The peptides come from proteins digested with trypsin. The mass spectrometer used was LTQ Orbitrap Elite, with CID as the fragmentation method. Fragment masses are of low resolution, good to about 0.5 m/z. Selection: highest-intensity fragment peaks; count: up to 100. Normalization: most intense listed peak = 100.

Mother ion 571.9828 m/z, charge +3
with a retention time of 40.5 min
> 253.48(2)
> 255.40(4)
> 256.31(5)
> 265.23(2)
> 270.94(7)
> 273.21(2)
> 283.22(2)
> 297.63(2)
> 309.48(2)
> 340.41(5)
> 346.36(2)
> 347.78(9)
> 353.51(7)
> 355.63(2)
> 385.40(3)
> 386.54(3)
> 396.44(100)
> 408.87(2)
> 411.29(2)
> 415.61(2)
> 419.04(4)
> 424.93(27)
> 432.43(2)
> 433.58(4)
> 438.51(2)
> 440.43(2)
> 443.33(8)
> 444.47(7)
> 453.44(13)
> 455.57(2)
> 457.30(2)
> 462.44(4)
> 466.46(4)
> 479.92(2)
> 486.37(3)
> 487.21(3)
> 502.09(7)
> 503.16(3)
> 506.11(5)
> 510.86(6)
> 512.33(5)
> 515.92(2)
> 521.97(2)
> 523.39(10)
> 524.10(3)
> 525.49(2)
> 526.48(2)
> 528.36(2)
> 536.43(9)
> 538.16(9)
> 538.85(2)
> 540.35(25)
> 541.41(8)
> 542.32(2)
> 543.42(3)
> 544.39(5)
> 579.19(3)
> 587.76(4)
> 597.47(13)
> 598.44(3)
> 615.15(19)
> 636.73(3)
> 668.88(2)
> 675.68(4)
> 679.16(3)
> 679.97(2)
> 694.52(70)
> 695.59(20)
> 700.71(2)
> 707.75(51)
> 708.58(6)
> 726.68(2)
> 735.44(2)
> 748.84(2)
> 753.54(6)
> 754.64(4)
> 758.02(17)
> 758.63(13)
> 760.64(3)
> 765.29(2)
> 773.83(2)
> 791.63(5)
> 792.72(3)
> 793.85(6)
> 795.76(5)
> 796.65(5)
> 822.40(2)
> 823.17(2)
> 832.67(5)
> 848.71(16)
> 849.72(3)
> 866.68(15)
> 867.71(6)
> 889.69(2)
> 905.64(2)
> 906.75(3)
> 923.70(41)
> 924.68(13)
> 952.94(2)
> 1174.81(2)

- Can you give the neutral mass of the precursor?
  A neutral mass of 1712.927 Da follows from (m/z − 1.00728) × 3.

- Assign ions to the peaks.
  [(346.36, "y(4)"), (443.33, "y(5)"), (540.35, "y(6)"), (597.47, "y(7)"), (694.52, "y(8)"), (347.78, "y(8)++"), (791.63, "y(9)"), (396.44, "y(9)++"), (538.16, "y(12)++"), (615.15, "y(14)++"), (679.16, "y(15)++"), (707.75, "y(16)++"), (758.02, "y(17)++"), (486.37, "b(6)"), (753.54, "b(9)"), (866.68, "b(10)"), (923.70, "b(11)"), (462.44, "b(11)++"), (1174.81, "b(14)"), (523.39, "y(6)-NH3"), (905.64, "b(11)-H2O"), (424.93, "y(10)++ or b(10)-H2O++"), (848.71, "y(10) or b(10)-H2O"), (541.41, "y(6) isotope"), (598.44, "y(7) isotope"), (695.59, "y(8) isotope"), (792.72, "y(9) isotope"), (867.71, "b(10) isotope"), (924.68, "b(11) isotope")]

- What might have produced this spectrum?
  AGATGKPGLLGPPGPPGGGR
Certainty: 0.99
Also possible: none

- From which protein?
  Collagen alpha-1(IV) chain (Col4a1, P08120), residues 378 to 397; number of other genes with the same peptide: 1.

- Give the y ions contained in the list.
  y4, y5, y6, y7, y8, y9, y12, y14, y15, y16 and y17.